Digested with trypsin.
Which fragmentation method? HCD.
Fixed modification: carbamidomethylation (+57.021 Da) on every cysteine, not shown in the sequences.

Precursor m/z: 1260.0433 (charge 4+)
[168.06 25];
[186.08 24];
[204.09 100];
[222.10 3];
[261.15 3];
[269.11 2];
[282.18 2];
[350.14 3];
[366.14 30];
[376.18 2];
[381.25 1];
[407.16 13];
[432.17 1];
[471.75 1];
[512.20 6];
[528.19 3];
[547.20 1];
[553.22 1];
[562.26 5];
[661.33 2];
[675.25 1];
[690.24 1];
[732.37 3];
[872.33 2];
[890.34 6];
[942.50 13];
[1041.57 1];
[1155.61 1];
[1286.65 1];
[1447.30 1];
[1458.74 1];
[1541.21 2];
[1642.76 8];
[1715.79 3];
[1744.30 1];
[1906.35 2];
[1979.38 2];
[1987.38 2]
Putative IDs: no peptide assigned